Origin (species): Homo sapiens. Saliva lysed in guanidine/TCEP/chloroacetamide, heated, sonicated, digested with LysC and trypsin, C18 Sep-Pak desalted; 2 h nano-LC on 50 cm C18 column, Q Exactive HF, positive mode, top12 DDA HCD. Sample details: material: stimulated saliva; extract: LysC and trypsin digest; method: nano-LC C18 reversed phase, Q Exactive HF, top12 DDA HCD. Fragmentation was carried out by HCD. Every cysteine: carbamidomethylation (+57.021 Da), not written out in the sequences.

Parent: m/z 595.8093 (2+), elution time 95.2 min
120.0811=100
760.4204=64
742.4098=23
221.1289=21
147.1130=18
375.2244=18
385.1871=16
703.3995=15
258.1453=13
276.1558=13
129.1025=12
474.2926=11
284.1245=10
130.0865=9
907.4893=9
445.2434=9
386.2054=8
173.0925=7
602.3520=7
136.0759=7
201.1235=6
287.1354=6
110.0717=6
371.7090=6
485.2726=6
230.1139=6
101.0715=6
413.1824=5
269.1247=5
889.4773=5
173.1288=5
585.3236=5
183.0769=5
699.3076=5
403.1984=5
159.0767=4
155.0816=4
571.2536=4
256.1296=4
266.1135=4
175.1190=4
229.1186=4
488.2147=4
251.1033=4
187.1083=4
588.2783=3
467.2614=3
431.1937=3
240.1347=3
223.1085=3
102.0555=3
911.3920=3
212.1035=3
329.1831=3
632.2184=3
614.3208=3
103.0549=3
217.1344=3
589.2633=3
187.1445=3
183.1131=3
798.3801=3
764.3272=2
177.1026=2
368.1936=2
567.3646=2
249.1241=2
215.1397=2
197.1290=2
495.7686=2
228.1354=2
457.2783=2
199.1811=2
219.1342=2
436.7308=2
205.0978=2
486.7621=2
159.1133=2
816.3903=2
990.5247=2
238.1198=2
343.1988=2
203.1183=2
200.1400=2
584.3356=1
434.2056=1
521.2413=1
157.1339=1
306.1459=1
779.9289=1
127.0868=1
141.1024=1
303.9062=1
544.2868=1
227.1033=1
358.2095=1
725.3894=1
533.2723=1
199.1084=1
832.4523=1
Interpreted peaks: 147.1130 = y1, 276.1558 = y2, 375.2244 = y3, 474.2926 = y4, 602.3520 = y5, 703.3995 = y6, 760.4204 = y7, 907.4893 = y8, 183.0769 = b2, 284.1245 = b3, 431.1937 = b4, 488.2147 = b5, 589.2633 = b6, 816.3903 = b8, 129.1025 = y1-18, 130.0865 = y1-17, 258.1453 = y2-18, 584.3356 = y5-18, 585.3236 = y5-17, 343.1988 = y6-18^2+, 742.4098 = y7-18, 371.7090 = y7-18^2+, 889.4773 = y8-18, 445.2434 = y8-18^2+, 990.5247 = y9-18, 495.7686 = y9-18^2+, 266.1135 = b3-18, 413.1824 = b4-18, 571.2536 = b6-18, 699.3076 = b7-18, 798.3801 = b8-18, 155.0816 = a2, 256.1296 = a3, 403.1984 = a4, 159.0767 = int(GT), 173.0925 = int(AT), 177.1026 = int(FG-28), 200.1400 = int(QV-28), 201.1235 = int(VE-28), 205.0978 = int(FG), 212.1035 = int(TQ-18), 221.1289 = int(TF-28), 228.1354 = int(QV), 229.1186 = int(VE), 230.1139 = int(TQ), 249.1241 = int(TF), 269.1247 = int(GTQ-18), 287.1354 = int(GTQ), 306.1459 = int(TFG), 329.1831 = int(TQV), 386.2054 = int(GTQV), 434.2056 = int(FGTQ), 101.0715 = Imm-Q, 102.0555 = Imm-E, 120.0811 = Imm-F
Peptide call: [-17.0265]-QATFGTQVVEK [99%]
Precursor mass error: +5.2 ppm
Bond coverage: 9 of 10
Species: Homo sapiens
Precursor neutral mass: 1189.604 Da
Order taken from the database: Q1-A2